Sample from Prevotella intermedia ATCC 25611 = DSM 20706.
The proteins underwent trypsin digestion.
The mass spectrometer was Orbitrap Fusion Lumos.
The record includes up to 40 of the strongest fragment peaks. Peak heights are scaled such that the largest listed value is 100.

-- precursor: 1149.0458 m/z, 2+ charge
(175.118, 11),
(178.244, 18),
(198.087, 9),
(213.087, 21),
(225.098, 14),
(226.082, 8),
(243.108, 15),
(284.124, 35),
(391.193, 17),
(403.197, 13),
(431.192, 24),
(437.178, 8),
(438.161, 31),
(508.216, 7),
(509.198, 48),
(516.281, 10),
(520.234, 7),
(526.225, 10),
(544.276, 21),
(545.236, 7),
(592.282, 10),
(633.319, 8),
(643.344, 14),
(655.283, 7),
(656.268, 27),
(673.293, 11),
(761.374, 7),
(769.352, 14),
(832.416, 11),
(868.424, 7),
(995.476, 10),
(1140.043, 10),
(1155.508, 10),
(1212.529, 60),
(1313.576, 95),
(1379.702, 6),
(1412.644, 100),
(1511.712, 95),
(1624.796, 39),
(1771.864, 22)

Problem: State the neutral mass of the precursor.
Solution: M = (m/z − 1.00728) × 2 = 2296.077 Da.

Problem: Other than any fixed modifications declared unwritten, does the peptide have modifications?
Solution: Yes. Present: carbamidomethylation on C12.

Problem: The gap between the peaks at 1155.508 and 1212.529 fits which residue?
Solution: The spacing comes out at 57.021. That corresponds to glycine (G), residue mass 57.021.

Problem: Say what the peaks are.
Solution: 175.118 is y_1 +R, 391.193 is y_3 +SE, 520.234 is y_4 +E, 633.319 is y_5 +L, 761.374 is y_6 +Q, 832.416 is y_7 +A, 995.476 is y_8 +Y, 1155.508 is y_9 +C(+57.02), 1212.529 is y_10 +G, 1313.576 is y_11 +T, 1412.644 is y_12 +V, 1511.712 is y_13 +V, 1624.796 is y_14 +I, 1771.864 is y_15 +F, 243.108 is b_2 +QN, 526.225 is b_5 +PDA, 673.293 is b_6 +F, 225.098 is b_2-H2O, 226.082 is b_2-NH3, 437.178 is b_4-H2O, 438.161 is b_4-NH3, 508.216 is b_5-H2O, 509.198 is b_5-NH3, 655.283 is b_6-H2O, 656.268 is b_6-NH3, 769.352 is b_7-NH3, 868.424 is b_8-NH3, 1140.043 is precursor-H2O^2+, 213.087 is internal PD, 284.124 is internal PDA, 431.192 is internal PDAF, 544.276 is internal PDAFI, 643.344 is internal PDAFIV

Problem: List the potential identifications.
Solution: QNPDAFIVVTGC(+57.02)YAQLESER
ID confidence: secure, 99%